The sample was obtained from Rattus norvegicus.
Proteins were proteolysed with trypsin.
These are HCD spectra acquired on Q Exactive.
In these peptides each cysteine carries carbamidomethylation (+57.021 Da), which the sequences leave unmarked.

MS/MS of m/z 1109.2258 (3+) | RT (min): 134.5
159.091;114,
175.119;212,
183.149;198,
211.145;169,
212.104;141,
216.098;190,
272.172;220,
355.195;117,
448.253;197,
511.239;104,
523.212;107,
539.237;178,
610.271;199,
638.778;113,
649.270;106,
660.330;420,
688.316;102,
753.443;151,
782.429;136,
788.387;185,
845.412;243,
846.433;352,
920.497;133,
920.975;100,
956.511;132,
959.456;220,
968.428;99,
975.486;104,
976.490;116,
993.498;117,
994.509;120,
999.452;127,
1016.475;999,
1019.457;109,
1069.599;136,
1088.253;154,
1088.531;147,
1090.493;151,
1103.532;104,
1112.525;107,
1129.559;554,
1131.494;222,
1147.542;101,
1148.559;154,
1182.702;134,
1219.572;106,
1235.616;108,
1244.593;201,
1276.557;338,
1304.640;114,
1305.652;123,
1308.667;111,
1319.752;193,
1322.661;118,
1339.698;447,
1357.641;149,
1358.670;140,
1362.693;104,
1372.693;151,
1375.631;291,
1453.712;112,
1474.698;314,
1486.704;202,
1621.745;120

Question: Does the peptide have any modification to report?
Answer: Yes. Modification list: oxidation on M25.

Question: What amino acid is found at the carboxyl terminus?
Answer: It is lysine (K).

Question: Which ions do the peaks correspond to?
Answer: 523.21 is y4; 846.43 is y7; 993.50 is y8; 1235.62 is y10; 1372.69 is y11; 920.50 is y15^2; 216.10 is b2; 539.24 is b4; 610.27 is b5; 968.43 is b8; 1131.49 is b9; 1244.59 is b10; 1357.64 is b11; 1486.70 is b12; 975.49 is y8-H2O; 976.49 is y8-NH3; 511.24 is a4; 1103.53 is parent-NH3^3; 355.20 is internal PEK; 159.09 is W immonium; 994.51 is y8 isotope

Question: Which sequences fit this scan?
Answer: TNWHATEQYIIEPEKIHELFPLLNM[+15.9949]DK 99%

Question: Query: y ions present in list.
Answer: y4, y7, y8, y10, y11 and y15.

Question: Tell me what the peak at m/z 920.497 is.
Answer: The ion y15^2 accounts for m/z 920.497: the last 15 residues (PEKIHELFPLLNMDK), charge 2+.